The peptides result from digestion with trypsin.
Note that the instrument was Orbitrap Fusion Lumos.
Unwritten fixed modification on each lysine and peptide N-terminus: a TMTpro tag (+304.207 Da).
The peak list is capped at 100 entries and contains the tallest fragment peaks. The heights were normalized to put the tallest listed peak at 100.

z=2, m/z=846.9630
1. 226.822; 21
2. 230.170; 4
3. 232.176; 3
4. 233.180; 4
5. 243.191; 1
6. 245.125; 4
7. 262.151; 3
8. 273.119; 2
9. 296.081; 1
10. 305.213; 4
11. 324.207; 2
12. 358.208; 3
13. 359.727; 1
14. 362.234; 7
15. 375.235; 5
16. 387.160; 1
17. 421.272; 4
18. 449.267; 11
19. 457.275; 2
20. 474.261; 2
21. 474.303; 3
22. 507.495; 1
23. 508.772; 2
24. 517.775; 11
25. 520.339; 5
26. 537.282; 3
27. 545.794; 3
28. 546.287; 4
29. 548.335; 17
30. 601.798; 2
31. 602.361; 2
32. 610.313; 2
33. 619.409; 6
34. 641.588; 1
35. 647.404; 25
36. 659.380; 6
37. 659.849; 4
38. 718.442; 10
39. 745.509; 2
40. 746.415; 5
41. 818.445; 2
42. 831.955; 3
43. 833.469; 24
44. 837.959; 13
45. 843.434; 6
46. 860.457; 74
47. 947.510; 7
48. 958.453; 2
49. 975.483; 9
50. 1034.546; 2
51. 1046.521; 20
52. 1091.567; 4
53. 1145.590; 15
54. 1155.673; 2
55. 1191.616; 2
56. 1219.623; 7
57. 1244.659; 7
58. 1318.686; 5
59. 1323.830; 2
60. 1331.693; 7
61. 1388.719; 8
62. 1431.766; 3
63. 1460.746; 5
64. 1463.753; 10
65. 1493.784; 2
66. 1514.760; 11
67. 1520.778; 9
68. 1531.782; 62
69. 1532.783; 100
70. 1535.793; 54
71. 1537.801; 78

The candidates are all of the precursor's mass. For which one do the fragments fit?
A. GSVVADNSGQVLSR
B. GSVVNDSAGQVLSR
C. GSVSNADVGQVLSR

Option: A; peptide: GSVVADNSGQVLSR. Ion types: b and y; matched: 24 for A, 18 for B and 16 for C.

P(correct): 99%
Peak identities:
  245.125 y2-NH3
  262.151 y2
  273.119 internal-SGQ
  305.213 intact tag
  358.208 y3-NH3
  362.234 b1
  375.235 y3
  387.160 internal-NSGQ
  421.272 a2
  449.267 b2
  457.275 y4-NH3
  474.303 y4
  520.339 a3
  548.335 b3
  602.361 y5
  619.409 a4
  647.404 b4
  659.380 y6
  718.442 b5
  746.415 y7
  833.469 b6
  837.959 parent-H2O 2+
  843.434 y8-NH3
  860.457 y8
  947.510 b7
  958.453 y9-NH3
  975.483 y9
  1034.546 b8
  1046.521 y10
  1091.567 b9
  1145.590 y11
  1219.623 b10
  1244.659 y12
  1318.686 b11
  1331.693 y13
  1431.766 b12